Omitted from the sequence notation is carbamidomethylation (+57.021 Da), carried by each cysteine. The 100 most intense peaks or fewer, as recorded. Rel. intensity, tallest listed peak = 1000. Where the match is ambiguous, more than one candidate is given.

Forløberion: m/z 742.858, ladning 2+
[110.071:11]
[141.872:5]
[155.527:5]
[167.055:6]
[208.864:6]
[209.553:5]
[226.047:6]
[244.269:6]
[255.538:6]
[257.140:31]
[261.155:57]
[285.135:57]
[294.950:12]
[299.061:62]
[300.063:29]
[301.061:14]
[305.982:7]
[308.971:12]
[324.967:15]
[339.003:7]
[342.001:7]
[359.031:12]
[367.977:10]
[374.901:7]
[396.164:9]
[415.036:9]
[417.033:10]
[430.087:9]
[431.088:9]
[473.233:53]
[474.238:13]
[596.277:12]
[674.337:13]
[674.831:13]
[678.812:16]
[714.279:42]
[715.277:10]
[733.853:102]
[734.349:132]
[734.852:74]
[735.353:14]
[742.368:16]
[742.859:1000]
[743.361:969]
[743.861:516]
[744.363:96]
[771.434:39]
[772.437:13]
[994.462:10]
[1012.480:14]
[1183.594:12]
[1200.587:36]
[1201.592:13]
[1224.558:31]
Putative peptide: HFEANN(+0.98)GKLPDNK
Match probability: 0.90
Taxon: Homo sapiens
Precursor neutral mass: 1483.701 Da
Fragment annotation:
261.155 y2
473.233 y4
771.434 y7
1200.587 y11
674.337 y12 2+
285.135 b2
714.279 b6
1012.480 b9
1224.558 b11
396.164 b3-H2O
994.462 b9-H2O
257.140 a2
733.853 prec-H2O 2+
734.349 prec-NH3 2+
742.859 prec 2+
110.071 imm(H)
474.238 y4 isotope
715.277 b6 isotope
734.852 prec-NH3 2+ isotope
735.353 prec-NH3 2+ 2nd isotope
743.361 prec 2+ isotope
743.861 prec 2+ 2nd isotope
744.363 prec 2+ 3rd isotope
772.437 y7 isotope
1201.592 y11 isotope

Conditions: The specimen is from Homo sapiens. Enzyme: trypsin. The fragmentation method was HCD.